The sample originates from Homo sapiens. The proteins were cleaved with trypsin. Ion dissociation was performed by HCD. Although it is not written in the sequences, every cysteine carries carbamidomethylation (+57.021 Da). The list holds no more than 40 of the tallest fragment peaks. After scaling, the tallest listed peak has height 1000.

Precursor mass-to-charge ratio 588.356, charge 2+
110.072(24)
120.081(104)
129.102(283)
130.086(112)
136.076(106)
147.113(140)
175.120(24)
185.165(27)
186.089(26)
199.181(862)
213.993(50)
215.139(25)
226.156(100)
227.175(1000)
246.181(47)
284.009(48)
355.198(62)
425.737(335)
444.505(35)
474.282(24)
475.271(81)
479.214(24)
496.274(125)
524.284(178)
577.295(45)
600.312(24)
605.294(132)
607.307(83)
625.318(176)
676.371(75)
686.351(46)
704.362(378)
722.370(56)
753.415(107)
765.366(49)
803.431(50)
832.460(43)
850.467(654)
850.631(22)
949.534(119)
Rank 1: LLVPKESYVK (0.99)
Modifications: none; Backbone bonds with an ion: 7 of 9; Protein match: GTPase Era, mitochondrial (ERAL1, O75616); Protein's organism: Homo sapiens; Precursor neutral mass: 1174.697 Da; Order not shown by the fragments: S7-Y8
Annotated peaks: [(129.102, "y1-H2O"), (130.086, "y1-NH3"), (136.076, "imm Y"), (147.113, "y1"), (199.181, "a2"), (226.156, "int(PK)"), (227.175, "b2"), (246.181, "y2"), (355.198, "int(PKE)"), (425.737, "y7^2+"), (475.271, "y8^2+"), (479.214, "int(ESYV)"), (496.274, "y4"), (605.294, "int(PKESY)"), (607.307, "y5-H2O"), (625.318, "y5"), (704.362, "int(PKESYV)"), (753.415, "y6"), (832.460, "y7-H2O"), (850.467, "y7"), (949.534, "y8")]